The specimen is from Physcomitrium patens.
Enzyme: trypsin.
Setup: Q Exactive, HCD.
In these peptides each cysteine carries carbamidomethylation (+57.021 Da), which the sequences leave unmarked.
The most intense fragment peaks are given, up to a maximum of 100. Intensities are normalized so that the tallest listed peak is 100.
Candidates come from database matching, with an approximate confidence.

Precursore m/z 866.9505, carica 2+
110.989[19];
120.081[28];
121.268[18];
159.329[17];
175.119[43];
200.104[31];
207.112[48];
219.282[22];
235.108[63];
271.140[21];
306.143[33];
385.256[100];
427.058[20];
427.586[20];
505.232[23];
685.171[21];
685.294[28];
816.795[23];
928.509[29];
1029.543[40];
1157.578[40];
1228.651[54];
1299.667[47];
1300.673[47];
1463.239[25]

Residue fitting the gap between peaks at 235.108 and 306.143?
Between the peaks lies a gap of 71.035, matching alanine (A), for which the residue mass is 71.037.

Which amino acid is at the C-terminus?
Arginine (R).

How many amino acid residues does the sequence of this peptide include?
Residues: 16.

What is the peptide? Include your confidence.
SFAQAAQTETEALPLR (0.99)

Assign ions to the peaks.
120.08 [Imm-F], 175.12 [y1], 200.10 [internal AQ], 207.11 [a2], 235.11 [b2], 271.14 [internal AQA], 306.14 [b3], 385.26 [y3], 505.23 [b5], 928.51 [y8], 1029.54 [y9], 1228.65 [y11], 1299.67 [y12], 1300.67 [y12 isotope]

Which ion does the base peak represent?
The peak at m/z 385.256 is y3: the last 3 residues (PLR), charge 1+.

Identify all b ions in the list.
b2, b3 and b5.